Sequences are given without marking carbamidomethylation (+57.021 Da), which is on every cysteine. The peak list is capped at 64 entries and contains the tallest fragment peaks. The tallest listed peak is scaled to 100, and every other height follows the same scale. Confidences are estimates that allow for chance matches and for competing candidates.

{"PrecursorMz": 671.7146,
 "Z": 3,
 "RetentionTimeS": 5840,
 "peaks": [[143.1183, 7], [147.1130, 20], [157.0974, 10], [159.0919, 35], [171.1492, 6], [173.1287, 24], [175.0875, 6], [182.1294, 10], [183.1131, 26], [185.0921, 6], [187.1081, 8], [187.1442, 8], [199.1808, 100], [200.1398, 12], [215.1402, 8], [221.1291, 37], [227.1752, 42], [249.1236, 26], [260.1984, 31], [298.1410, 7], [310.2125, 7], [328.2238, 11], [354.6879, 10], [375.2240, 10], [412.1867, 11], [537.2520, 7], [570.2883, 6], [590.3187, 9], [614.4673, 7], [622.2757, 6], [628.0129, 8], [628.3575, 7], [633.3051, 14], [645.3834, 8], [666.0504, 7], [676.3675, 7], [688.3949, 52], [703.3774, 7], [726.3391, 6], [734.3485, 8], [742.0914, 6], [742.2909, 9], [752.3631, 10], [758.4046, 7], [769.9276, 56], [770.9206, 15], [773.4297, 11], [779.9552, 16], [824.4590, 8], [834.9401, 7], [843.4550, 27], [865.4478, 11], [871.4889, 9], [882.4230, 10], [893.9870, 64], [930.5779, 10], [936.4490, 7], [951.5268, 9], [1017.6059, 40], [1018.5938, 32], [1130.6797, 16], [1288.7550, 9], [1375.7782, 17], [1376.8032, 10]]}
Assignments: 147.1130 y1+, 260.1984 y2+, 187.1442 y3++, 614.4673 y5+, 930.5779 y8+, 1017.6059 y9+, 1130.6797 y10+, 1288.7550 y12+, 1375.7782 y13+, 688.3949 y13++, 769.9276 y14++, 843.4550 y15++, 893.9870 y16++, 227.1752 b2+, 328.2238 b3+, 834.9401 y15-NH3++, 310.2125 b3-H2O+, 865.4478 b8-H2O+, 199.1808 a2+, 666.0504 prec-NH3+++, 215.1402 int(LT), 221.1291 int(TF-CO), 249.1236 int(TF), 412.1867 int(TFY)
Potential peptides:
#1 LLTFYSGTISSNDKLILK (99%)
Modified residues: none; Elemental formula: C93H153N21O28; Matched intensity: 59%; Bonds covered: 12 of 17; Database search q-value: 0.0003; Protein's organism: Saccharomyces cerevisiae

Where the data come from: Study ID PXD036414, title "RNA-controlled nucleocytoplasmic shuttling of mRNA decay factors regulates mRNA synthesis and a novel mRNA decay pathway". Taxon: Saccharomyces cerevisiae. FLAG-tagged Xrn1 interactome affinity purified from yeast, separated by SDS-PAGE, in-gel trypsin digestion, LC-MS/MS on Q Exactive. Peptides were produced with trypsin as the protease. Instrument: Q Exactive; fragmentation: HCD.